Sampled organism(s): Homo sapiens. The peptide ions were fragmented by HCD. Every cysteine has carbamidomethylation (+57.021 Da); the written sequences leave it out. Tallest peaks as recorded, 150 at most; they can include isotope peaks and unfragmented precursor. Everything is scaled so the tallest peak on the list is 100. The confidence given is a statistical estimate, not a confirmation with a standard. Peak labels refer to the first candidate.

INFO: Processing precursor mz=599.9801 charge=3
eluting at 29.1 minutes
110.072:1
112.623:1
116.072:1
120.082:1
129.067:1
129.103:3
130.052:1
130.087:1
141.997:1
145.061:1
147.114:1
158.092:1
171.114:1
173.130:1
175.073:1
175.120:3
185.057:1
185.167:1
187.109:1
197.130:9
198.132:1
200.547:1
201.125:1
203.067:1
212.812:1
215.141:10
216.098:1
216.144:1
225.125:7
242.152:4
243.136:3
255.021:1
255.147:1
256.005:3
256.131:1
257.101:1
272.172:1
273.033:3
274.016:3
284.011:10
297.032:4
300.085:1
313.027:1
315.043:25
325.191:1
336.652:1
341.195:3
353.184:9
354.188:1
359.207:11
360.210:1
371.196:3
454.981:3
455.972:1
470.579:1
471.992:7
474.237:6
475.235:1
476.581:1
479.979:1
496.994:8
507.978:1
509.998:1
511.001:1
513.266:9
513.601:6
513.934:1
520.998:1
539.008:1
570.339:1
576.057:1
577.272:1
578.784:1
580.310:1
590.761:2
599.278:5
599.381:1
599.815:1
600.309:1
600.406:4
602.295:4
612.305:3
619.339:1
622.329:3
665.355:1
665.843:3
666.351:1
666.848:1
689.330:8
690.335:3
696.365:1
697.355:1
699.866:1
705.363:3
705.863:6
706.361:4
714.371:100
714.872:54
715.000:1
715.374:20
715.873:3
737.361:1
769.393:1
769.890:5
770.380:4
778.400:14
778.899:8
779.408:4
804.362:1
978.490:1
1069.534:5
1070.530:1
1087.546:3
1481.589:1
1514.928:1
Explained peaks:
175.120	y1
272.172	y2
359.207	y3
474.237	y4
602.295	y5
689.330	y6
1087.546	y10
622.329	y11²⁺
665.843	y12²⁺
714.371	y13²⁺
476.581	y13³⁺
778.400	y14²⁺
243.136	b2
371.196	b3
158.092	y1-NH3
255.147	y2-NH3
341.195	y3-H2O
336.652	y6-NH3²⁺
1069.534	y10-H2O
705.363	y13-H2O²⁺
705.863	y13-NH3²⁺
769.393	y14-H2O²⁺
769.890	y14-NH3²⁺
225.125	b2-H2O
353.184	b3-H2O
215.141	a2
173.130	internal-SL-CO
175.073	internal-DS-CO
185.057	internal-DS-H2O
201.125	internal-SL
203.067	internal-DS
216.098	internal-SQ
242.152	internal-LQ
216.144	a2 isotope
354.188	b3-H2O isotope
360.210	y3 isotope
690.335	y6 isotope
706.361	y13-NH3²⁺ isotope
714.872	y13²⁺ isotope
715.374	y13²⁺ 2nd isotope
715.873	y13²⁺ 3rd isotope
778.899	y14²⁺ isotope
779.408	y14²⁺ 2nd isotope
1070.530	y10-H2O isotope
Best match: ELQPSRPTSLSQDSPR - 99%
Molecular formula: C74H124N24O28; Monoisotopic mass: 1796.9017 Da; Species: Homo sapiens; Stretches of unproven order: E1-L2, P7-L10